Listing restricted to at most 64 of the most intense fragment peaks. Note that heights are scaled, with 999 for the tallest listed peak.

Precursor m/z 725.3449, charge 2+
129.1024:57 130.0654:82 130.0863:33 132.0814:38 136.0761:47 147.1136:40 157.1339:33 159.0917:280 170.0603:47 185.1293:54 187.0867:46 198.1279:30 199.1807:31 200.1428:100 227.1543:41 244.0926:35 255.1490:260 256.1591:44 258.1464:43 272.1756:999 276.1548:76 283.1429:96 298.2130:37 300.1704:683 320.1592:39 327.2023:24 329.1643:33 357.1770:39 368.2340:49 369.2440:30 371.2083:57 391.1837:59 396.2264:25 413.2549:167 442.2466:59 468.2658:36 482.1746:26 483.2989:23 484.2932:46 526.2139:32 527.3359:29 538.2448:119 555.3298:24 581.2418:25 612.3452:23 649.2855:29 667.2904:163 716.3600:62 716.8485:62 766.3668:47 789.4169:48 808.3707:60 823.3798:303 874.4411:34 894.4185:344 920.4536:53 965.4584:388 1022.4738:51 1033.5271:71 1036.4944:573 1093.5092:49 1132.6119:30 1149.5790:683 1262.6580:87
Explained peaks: y1 +K = 147.1136, y4 +C[Methylthio]EG = 482.1746, y5 +V = 581.2418, y7 +VQ = 808.3707, y9 +DV = 1022.4738, y10 +A = 1093.5092, b2 +QD = 244.0926, b3 +L = 357.1770, y1-18 = 129.1024, y1-17 = 130.0863, y10-18(2+) = 538.2448, b5-17 = 526.2139
Candidate: QDLADVVQVC[Methylthio]EGK (fairly confident)
PTMs: methylthio (MMTS) blocking on C10 | Theoretical neutral mass: 1448.6640 Da | Intensity explained: 8% | Protein match: Cytoplasmic dynein 1 heavy chain 1 (Dync1h1, P38650) | Location: 4427-4439 | Taxon: Rattus norvegicus | Observed mass: 1448.675 Da

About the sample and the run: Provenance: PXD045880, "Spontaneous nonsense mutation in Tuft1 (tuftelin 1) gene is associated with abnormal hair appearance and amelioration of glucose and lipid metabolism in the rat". Organism(s): Rattus norvegicus. Conditions of this sample: strain: BXH6 recombinant inbred; material: liver; genotype: wild type. The peptides result from digestion with trypsin. Instrument and fragmentation method: Orbitrap Exploris 480, HCD.